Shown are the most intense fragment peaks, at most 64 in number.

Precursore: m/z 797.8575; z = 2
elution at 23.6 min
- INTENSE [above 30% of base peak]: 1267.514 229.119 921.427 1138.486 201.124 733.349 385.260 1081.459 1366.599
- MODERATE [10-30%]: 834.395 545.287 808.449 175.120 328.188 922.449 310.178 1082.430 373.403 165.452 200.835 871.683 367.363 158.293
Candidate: EVVEGC[+57.0215]STGMC[+57.0215]PLR (confidence 99%)
Chemical formula: C63H107N19O23S3 | Mass error: +3.5 ppm | Intensity explained: 82% | Bonds covered: 10 of 13 | Residues whose order the peaks leave open: E1-V2, G9-M10, P12-L13
Peak assignments:
  175.120 y1
  201.124 a2
  229.119 b2
  310.178 b3-H2O
  328.188 b3
  385.260 y3
  545.287 y4
  733.349 y6
  834.395 y7
  921.427 y8
  1081.459 y9
  1138.486 y10
  1267.514 y11
  1366.599 y12

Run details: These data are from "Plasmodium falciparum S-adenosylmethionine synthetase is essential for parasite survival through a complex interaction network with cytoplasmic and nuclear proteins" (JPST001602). Recorded for this sample: organism: Plasmodium falciparum; strain: NF54; extract: streptavidin pull-down of biotinylated proteins; method: nanoLC-MS/MS Orbitrap Exploris 480 DDA positive mode. Digestion protease: trypsin. How were the ions fragmented? By HCD.